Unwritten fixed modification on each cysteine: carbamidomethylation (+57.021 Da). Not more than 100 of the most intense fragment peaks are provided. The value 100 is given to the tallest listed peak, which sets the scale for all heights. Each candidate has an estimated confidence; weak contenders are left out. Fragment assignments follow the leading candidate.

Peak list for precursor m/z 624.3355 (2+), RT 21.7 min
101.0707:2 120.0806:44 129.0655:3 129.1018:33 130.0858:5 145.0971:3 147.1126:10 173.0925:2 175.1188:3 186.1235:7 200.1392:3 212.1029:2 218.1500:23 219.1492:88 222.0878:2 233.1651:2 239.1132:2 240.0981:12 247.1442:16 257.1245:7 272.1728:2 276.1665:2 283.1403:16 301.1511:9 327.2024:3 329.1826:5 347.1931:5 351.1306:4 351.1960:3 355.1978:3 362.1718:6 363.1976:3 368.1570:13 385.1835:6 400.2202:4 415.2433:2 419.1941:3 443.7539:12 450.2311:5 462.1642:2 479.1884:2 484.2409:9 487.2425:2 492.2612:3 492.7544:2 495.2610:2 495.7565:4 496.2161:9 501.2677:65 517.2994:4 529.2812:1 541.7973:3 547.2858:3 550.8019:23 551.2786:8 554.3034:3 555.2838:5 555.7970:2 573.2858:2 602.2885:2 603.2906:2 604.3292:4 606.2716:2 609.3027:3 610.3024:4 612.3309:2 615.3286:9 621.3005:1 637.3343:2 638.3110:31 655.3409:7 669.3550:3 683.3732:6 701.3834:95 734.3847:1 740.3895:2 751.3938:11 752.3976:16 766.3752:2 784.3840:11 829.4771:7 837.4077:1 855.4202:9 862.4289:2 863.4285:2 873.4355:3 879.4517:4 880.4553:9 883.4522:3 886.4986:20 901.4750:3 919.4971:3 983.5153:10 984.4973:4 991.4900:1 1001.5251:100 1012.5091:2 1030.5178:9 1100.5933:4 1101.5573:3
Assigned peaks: 147.1126: y1+ +K | 218.1500: y2+ +A | 347.1931: y3+ +E | 517.2994: y5+ +GI | 604.3292: y6+ +S | 701.3834: y7+ +P | 351.1960: y7++ | 829.4771: y8+ +K | 415.2433: y8++ | 886.4986: y9+ +G | 443.7539: y9++ | 1001.5251: y10+ +N(deam) | 501.2677: y10++ | 1100.5933: y11+ +V | 550.8019: y11++ | 247.1442: b2+ +FV | 362.1718: b3+ +N(deam) | 419.1941: b4+ +G | 547.2858: b5+ +K | 901.4750: b9+ | 1030.5178: b10+ +E | 1101.5573: b11+ +A | 551.2786: b11++ | 129.1018: y1-H2O+ | 130.0858: y1-NH3+ | 200.1392: y2-H2O+ | 329.1826: y3-H2O+ | 683.3732: y7-H2O+ | 983.5153: y10-H2O+ | 984.4973: y10-NH3+ | 492.2612: y10-H2O++ | 492.7544: y10-NH3++ | 541.7973: y11-H2O++ | 529.2812: b5-H2O+ | 1012.5091: b10-H2O+ | 219.1492: a2+ | 615.3286: precursor-H2O++ | 186.1235: int(GK) | 301.1511: int(N(deam)GK) | 355.1978: int(PSGI) | 400.2202: int(VN(deam)GK) | 484.2409: int(PSGIE) | 120.0806: Imm-F
Candidates, best first: {"FVN(deam)GKPSGIEAK": "99%"}
Molecular formula: C56H90N14O18
Calculated mass: 1246.6558 Da
Explained intensity: 72%
Backbone bonds with an ion: 10 of 11
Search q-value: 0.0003
Protein match: Photosystem II reaction center Psb28 protein (KIW84_061754, A0A9D5A4L6)
Protein positions: 142-153
Taxon: Pisum sativum
Residues whose order the peaks leave open: G8-I9

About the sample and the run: The sample was obtained from Lathyrus oleraceus. Sample conditions: material: chloroplast membrane fraction; extract: sucrose gradient membrane fraction, in-gel tryptic digest. The peptides result from digestion with trypsin. The data come from Orbitrap Eclipse.